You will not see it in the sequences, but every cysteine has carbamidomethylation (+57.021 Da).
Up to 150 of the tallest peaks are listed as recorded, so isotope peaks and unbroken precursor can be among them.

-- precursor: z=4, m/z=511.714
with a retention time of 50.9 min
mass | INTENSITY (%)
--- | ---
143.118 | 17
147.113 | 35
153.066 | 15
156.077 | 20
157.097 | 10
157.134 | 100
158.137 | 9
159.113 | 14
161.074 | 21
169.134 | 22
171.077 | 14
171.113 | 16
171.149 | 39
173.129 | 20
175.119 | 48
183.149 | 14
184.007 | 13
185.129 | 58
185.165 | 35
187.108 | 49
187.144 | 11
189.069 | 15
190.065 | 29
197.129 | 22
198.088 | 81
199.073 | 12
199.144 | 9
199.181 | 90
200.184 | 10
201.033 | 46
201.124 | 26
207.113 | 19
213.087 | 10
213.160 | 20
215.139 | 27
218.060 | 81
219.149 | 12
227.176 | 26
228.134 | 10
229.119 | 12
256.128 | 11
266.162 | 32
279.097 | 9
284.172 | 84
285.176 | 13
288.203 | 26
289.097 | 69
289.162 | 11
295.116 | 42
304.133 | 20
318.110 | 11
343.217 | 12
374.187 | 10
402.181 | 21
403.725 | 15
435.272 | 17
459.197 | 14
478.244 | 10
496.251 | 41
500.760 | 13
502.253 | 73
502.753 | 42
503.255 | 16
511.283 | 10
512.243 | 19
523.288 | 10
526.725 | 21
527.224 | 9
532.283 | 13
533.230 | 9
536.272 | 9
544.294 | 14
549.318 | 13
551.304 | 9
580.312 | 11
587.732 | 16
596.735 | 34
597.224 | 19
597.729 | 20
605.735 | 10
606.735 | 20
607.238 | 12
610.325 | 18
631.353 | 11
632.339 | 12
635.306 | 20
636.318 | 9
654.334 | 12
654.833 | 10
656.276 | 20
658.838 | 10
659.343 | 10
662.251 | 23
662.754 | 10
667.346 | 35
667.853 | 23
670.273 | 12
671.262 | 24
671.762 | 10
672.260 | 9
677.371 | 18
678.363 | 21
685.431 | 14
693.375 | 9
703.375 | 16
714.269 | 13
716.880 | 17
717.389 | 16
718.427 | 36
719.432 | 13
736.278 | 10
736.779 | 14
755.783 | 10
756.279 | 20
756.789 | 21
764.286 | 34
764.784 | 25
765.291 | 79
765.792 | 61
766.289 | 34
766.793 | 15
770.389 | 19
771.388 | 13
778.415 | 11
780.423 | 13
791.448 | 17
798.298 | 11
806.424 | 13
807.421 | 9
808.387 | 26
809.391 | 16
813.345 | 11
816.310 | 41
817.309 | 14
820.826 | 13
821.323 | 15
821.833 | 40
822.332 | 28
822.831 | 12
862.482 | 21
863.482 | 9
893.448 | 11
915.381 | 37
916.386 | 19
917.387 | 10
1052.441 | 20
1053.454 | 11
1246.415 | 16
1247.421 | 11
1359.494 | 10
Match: GCALLGMECHVCCPDHK (99%)
Chemical formula: C81H130N26O26S5 | Theoretical neutral mass: 2042.8253 Da | Matched intensity: 32% | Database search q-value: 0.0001 | Protein: ornithine carbamoyltransferase (GL50803_0010311, E2RTT6) | Location: 180-196 | Neutral mass: 2042.827 Da
Explained peaks:
* 147.113 = y1
* 190.065 = a2
* 218.060 = b2
* 266.162 = y2-H2O
* 284.172 = y2
* 285.176 = y2 isotope
* 289.097 = b3
* 318.110 = internal-GME
* 374.187 = a4
* 402.181 = b4
* 478.244 = y4-H2O
* 496.251 = y4
* 526.725 = y8++
* 527.224 = y8++ isotope
* 597.729 = y9-H2O++
* 606.735 = y9++
* 607.238 = y9++ isotope
* 656.276 = y5
* 662.251 = y10-H2O++
* 662.754 = y10-H2O++ isotope
* 671.262 = y10++
* 671.762 = y10++ isotope
* 672.260 = y10++ 2nd isotope
* 736.779 = y11++
* 756.279 = y12-H2O++
* 765.291 = y12++
* 765.792 = y12++ isotope
* 766.289 = y12++ 2nd isotope
* 766.793 = y12++ 3rd isotope
* 798.298 = y6-H2O
* 816.310 = y6
* 817.309 = y6 isotope
* 821.833 = y13++
* 822.332 = y13++ isotope
* 822.831 = y13++ 2nd isotope
* 915.381 = y7
* 916.386 = y7 isotope
* 917.387 = y7 2nd isotope
* 1052.441 = y8

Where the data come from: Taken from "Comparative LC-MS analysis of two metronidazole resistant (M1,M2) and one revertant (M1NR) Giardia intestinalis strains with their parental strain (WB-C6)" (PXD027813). Organism(s): Giardia lamblia ATCC 50803. Sample details: material: trophozoite cells; medium: TYI-S-33; strain: WB-C6; genotype: parental, metronidazole sensitive. Digestion protease: trypsin. The measurements used Q Exactive Plus as the mass spectrometer and HCD for fragmentation.